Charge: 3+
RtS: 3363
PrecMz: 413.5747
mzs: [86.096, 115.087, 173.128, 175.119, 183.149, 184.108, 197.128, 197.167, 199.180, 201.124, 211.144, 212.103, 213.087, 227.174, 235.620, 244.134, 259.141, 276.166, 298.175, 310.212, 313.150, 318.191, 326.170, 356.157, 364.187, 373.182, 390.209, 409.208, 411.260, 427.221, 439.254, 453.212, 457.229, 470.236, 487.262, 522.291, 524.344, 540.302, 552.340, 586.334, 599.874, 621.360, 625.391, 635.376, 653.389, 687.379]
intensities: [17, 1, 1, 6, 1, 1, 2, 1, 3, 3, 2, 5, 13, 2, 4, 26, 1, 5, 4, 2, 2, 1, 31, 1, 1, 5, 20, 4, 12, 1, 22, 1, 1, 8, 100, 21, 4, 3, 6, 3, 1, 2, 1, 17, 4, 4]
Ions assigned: 175.119 [y1] | 276.166 [y2] | 390.209 [y3] | 487.262 [y4] | 244.134 [y4(2+)] | 586.334 [y5] | 687.379 [y6] | 211.144 [b2] | 326.170 [b3] | 439.254 [b4] | 552.340 [b5] | 653.389 [b6] | 259.141 [y2-NH3] | 373.182 [y3-NH3] | 470.236 [y4-NH3] | 235.620 [y4-NH3(2+)] | 635.376 [b6-H2O] | 183.149 [a2] | 298.175 [a3] | 411.260 [a4] | 524.344 [a5] | 625.391 [a6] | 173.128 [internal-TV-CO] | 184.108 [internal-PN-CO] | 197.128 [internal-VP] | 199.180 [internal-II-CO] | 201.124 [internal-TV] | 212.103 [internal-PN] | 213.087 [internal-PD] | 227.174 [internal-II] | 313.150 [internal-PNT] | 540.302 [internal-PDIIT] | 86.096 [L/I immonium]
Rank 1: IPDIITVPNTR - firm
Mods: none | Formula: C55H95N15O17 | Error: -0.6 ppm | Bond coverage: 9 of 10 | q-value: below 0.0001 | Species: Sordaria macrospora | Precursor neutral mass: 1237.702 Da | Residues whose order the peaks leave open: I1-P2

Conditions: Taxon: Sordaria macrospora. Sample details: strain: R19027 (wild type); genotype: wild type; genome: PRJNA391581; material: mycelium; time: 7 days; medium: BMM liquid medium; method: trypsin digestion, pH 8. The enzyme used for digestion was trypsin.